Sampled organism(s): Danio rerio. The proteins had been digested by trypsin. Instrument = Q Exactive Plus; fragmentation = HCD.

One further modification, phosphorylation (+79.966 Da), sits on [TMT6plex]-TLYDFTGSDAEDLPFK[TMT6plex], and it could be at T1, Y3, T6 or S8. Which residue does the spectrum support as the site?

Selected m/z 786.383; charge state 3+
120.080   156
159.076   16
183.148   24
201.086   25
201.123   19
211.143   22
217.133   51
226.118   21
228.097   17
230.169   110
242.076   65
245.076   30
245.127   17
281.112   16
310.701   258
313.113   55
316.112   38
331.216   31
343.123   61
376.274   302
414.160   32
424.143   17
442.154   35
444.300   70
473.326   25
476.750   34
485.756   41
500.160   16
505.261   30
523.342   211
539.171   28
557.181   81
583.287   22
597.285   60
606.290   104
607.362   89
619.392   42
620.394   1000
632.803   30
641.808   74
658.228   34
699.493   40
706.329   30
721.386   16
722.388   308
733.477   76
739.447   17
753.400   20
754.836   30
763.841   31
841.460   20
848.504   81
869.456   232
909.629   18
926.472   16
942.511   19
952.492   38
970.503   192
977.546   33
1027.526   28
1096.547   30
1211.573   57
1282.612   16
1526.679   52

What is seen for b_6 at 970.503 and b_7 at 1027.526 fits S8 and does not fit T6. A modification at S8 accounts for b_4 at 722.388, b_5 at 869.456 and b_6 at 970.503, whereas one at Y3 does not. The site that agrees with b_4 at 722.388, b_5 at 869.456 and b_6 at 970.503 is S8 and not T1. site: S8 | peptide: [TMT6plex]-TLYDFTGS[Phospho]DAEDLPFK[TMT6plex].

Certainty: confident, 99%
Annotation: y_3 620.39, b_4 722.39, y_1 376.27, y_3 2+ 310.70, b_5 869.46, y_2 523.34, b_6 970.50, imm. F 120.08, intact tag 230.17, b_3 607.36, y_5 848.50, y_4 733.48, b_2 444.30, b_9-H3PO4 1211.57, b_12-H3PO4 1526.68, internal-PF-CO 217.13, b_6-H2O 952.49, internal-DAE 316.11, y_6 977.55, b_1 331.22, internal-ED 245.08, b_8-H3PO4 1096.55, b_7 1027.53, internal-AE 201.09, internal-LP-CO 183.15, internal-LP 211.14, a_5 841.46, a_6 942.51, internal-PF 245.13, b_10-H3PO4 1282.61, internal-TG 159.08